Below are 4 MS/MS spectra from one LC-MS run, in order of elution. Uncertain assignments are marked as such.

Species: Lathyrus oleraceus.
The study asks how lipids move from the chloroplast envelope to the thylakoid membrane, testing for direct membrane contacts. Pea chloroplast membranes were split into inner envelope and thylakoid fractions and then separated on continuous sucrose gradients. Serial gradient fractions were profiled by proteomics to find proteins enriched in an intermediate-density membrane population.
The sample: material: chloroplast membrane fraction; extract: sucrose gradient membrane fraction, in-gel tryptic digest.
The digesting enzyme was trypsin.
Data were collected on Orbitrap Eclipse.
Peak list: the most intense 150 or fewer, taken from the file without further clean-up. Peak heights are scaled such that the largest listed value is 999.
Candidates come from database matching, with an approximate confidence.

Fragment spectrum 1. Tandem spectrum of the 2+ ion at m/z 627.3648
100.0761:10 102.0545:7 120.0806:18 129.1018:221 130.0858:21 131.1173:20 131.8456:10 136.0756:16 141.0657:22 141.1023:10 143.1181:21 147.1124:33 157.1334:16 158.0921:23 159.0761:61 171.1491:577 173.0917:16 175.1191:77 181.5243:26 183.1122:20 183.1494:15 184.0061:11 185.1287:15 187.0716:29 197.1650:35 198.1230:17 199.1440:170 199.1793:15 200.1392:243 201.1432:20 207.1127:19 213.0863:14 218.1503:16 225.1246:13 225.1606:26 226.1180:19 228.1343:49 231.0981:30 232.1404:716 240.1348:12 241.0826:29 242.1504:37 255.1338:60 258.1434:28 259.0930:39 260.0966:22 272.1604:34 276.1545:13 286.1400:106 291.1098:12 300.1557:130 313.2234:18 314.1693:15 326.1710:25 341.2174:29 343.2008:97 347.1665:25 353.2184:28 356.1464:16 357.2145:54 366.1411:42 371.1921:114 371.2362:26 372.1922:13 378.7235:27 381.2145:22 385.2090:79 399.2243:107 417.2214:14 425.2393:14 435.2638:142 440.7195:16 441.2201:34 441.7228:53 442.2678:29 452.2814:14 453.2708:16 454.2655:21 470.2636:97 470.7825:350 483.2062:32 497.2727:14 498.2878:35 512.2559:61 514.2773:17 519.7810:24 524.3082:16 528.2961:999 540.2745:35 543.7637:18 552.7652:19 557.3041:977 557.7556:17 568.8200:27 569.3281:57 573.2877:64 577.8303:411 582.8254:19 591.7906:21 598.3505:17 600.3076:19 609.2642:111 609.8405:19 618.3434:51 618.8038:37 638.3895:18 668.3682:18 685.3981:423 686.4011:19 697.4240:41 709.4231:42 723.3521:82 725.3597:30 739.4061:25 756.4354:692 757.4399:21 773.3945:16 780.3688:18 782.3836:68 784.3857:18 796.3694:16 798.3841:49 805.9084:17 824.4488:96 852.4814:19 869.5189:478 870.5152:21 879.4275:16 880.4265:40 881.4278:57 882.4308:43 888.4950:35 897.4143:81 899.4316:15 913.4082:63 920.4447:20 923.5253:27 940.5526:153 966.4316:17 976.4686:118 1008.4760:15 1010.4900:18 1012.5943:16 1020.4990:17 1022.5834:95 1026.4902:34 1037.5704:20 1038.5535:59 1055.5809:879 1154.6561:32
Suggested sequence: no confident match
Observed mass: 1252.715 Da

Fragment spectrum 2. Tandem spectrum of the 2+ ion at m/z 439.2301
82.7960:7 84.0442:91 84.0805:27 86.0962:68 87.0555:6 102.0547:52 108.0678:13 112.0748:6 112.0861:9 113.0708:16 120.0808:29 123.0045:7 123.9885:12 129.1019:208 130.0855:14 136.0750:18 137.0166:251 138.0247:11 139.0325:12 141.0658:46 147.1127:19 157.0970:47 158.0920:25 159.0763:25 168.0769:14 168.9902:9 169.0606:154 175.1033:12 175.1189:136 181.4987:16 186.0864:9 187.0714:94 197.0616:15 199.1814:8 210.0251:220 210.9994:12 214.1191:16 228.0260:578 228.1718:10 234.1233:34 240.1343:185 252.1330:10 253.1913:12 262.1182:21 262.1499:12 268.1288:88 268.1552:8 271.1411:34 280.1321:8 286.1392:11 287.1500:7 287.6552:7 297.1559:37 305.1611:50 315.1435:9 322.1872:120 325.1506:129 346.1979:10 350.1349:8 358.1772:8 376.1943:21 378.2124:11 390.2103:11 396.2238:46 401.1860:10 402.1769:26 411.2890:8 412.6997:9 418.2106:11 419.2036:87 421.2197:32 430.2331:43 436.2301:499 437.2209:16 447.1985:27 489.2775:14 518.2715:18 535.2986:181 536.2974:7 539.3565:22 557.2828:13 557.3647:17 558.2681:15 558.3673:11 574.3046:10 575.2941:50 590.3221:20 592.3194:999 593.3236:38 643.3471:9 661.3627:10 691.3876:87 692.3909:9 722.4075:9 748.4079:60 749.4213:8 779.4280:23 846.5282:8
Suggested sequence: no peptide assigned
Observed mass: 876.446 Da

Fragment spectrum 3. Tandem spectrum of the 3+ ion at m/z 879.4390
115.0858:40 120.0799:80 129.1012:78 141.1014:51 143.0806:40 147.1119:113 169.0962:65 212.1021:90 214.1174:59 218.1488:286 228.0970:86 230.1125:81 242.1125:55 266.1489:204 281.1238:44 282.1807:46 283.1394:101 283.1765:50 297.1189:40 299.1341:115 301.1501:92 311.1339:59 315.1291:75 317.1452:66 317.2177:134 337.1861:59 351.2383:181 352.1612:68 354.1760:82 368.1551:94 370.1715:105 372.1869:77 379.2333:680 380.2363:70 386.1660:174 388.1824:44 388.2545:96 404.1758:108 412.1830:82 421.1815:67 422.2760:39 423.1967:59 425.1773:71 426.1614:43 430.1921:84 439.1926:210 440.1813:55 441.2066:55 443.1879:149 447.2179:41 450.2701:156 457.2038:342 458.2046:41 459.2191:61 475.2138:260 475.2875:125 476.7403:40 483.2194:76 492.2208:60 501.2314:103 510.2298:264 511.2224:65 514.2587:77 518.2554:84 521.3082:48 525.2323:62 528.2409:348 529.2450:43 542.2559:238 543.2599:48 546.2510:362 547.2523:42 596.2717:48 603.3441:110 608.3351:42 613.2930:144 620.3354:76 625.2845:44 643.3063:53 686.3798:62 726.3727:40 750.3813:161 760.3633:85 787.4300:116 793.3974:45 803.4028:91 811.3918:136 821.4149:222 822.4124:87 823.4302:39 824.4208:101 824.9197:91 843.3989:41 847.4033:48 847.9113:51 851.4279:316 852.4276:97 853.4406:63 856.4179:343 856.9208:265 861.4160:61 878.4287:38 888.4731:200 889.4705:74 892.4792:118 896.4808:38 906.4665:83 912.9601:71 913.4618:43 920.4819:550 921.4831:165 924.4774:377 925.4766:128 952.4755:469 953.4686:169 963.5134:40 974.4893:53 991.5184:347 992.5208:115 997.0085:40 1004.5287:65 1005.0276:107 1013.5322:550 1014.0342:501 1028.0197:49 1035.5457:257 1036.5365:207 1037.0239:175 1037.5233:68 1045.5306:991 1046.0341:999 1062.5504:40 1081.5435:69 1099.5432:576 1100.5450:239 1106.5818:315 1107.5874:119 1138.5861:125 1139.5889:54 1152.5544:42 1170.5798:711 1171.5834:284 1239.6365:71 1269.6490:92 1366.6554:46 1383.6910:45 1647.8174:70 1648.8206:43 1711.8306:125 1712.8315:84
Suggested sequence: none found
Observed mass: 2635.295 Da
A peptide near this m/z would explain some peaks: AASSSAAPPALPGSSNVAFTTM(+15.99)QSAVAK, charge 3, m/z 879.11; its peaks: b2 143.08, y1 147.11, y2 218.15, b3 230.11, b4 317.15, y3 317.22, y4 388.25, b5 404.18, b6 475.21, y5 475.29, b7 546.25, y6 603.34, b8 643.31, y7 750.38, b10 811.39, y8 851.43, b11 924.48, y9 952.48, y10 1099.54, y11 1170.58, y12 1269.65, b16 1366.66, y13 1383.69, y17 1711.83

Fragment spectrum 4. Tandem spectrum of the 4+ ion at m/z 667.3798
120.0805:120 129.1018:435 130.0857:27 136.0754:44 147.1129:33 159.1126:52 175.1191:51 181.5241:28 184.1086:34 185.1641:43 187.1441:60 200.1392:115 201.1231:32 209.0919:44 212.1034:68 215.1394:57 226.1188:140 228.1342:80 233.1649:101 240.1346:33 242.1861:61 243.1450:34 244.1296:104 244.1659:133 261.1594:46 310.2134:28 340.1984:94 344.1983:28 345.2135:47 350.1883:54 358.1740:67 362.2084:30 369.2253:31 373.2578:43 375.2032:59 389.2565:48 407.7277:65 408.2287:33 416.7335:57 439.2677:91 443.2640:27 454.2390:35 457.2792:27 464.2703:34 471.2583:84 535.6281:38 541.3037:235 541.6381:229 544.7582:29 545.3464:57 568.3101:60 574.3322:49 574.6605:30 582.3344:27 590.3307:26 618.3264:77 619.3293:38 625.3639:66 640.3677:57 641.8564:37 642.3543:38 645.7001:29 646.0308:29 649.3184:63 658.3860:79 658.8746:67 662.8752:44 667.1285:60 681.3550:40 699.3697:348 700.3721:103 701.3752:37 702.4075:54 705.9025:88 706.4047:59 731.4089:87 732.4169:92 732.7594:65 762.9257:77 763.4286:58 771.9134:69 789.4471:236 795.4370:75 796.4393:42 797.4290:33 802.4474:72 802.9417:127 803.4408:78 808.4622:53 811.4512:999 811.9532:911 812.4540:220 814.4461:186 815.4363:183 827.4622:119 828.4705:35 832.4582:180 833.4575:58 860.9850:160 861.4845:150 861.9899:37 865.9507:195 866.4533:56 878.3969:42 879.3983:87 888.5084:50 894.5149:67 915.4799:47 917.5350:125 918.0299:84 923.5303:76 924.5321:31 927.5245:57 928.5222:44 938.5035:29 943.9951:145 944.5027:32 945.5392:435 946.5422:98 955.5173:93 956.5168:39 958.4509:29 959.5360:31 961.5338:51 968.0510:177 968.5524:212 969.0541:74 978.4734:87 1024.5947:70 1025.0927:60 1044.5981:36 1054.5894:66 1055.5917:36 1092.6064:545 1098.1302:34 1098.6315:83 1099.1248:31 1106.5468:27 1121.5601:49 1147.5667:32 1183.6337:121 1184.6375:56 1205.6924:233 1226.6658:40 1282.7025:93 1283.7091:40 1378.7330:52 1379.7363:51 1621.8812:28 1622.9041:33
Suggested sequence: no reliable match
Observed mass: 2665.490 Da
A peptide near this m/z would explain some peaks: DKNIFITLVPNKVEVQKPQETPK, charge 4, m/z 667.13; its peaks: y1 147.11, b2 244.13, y2 244.17, y3 345.21, b3 358.17, b4 471.26, b5 618.33, y6 699.37, b6 731.41, y7 827.46, b7 832.46, b8 945.54, y8 955.52, y9 1054.59, y10 1183.63, y11 1282.70, y14 1621.88